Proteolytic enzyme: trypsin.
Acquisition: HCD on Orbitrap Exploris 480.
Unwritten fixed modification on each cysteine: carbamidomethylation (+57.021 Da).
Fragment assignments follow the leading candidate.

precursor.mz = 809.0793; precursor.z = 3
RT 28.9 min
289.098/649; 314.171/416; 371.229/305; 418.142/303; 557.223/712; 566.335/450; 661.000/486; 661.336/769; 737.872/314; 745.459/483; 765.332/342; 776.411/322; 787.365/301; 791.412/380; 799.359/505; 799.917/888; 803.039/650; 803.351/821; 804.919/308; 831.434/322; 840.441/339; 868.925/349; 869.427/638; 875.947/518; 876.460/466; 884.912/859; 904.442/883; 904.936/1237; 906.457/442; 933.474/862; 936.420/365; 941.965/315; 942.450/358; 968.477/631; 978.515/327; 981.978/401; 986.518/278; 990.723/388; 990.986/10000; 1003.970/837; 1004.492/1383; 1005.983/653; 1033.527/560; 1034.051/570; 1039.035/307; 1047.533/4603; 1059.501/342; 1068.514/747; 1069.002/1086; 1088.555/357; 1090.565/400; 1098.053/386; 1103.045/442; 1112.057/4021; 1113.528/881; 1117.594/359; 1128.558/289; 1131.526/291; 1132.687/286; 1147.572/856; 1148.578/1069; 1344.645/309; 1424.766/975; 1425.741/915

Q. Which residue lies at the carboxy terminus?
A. Leucine or isoleucine, symbol L/I.

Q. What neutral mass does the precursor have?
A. Taking the proton mass 1.00728 off the m/z and then multiplying by 3 gives 2424.216 Da.

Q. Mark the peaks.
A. y9 = 904.44, y17^2 = 906.46, b10 = 1004.49, b11 = 1117.59, b14 = 1424.77, b16^2 = 804.92, b17^2 = 840.44, b18^2 = 875.95, b19^2 = 933.47, b20^2 = 990.99, b21^2 = 1047.53, b22^2 = 1112.06, b23^2 = 1147.57, y3-H2O = 314.17, y22-H2O^2 = 1098.05, b17-H2O^2 = 831.43, b20-H2O^2 = 981.98, b21-NH3^2 = 1039.04, b22-H2O^2 = 1103.05, int PSAADD = 557.22

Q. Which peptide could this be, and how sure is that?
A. IVGETGGKDFIVAHPSAADDLEAL (prob. 0.99)

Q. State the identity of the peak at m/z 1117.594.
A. m/z 1117.594 = b11; the first 11 residues (IVGETGGKDFI), charge 1+.